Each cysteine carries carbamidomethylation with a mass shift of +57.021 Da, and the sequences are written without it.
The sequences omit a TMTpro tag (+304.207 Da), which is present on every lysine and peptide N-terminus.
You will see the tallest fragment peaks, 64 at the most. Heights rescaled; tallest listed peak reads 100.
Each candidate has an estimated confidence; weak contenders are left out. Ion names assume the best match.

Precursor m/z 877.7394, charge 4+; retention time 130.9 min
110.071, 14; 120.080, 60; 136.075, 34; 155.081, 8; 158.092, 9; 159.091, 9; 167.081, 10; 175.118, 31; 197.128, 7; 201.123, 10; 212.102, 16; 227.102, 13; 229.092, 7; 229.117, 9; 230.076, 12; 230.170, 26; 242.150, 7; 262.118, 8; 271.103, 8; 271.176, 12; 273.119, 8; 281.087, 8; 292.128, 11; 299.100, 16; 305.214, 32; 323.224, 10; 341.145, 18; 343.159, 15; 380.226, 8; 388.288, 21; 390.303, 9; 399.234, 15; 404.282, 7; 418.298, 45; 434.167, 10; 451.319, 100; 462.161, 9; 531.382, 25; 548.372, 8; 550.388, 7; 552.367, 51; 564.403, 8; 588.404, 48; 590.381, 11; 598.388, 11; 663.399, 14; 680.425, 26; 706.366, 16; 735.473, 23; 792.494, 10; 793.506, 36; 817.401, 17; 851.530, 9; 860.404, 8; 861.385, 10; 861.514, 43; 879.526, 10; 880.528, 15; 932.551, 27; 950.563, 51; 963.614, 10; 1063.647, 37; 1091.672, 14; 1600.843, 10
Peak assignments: 451.319 [y1], 552.367 [y2], 680.425 [y3], 793.506 [y4], 963.614 [y6], 1091.672 [y8], 418.298 [b1], 531.382 [b2], 588.404 [b3], 735.473 [b4], 792.494 [b5], 879.526 [b6], 950.563 [b7], 1063.647 [b8], 663.399 [y3-NH3], 861.514 [b6-H2O], 932.551 [b7-H2O], 390.303 [a1], 851.530 [a6], 201.123 [int(LD-CO)], 212.102 [int(PN)], 227.102 [int(PE)], 229.117 [int(LD)], 230.076 [int(DN)], 242.150 [int(IQ)], 262.118 [int(NF)], 292.128 [int(FGS)], 341.145 [int(NPE)], 343.159 [int(LDN)], 120.080 [Imm-F], 305.214 [cleaved tag]
Shortlist:
* LLGFGSALLDNVDPNPENFVGAGIIQTK - confident
Modified residues: only the fixed ones | Elemental formula: C147[13C]14H257N35[15N]4O47 | Calculated mass: 3506.9270 Da | Order not shown by the fragments: L9-V20, G21-A22, G23-I24

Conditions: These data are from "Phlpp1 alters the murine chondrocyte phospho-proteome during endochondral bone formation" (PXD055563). Sample organism: Mus musculus. Sample details: material: chondrocytes; extract: total protein (unenriched); fraction: 05. Peptides were produced with trypsin as the protease. Data were collected on Orbitrap Fusion Lumos.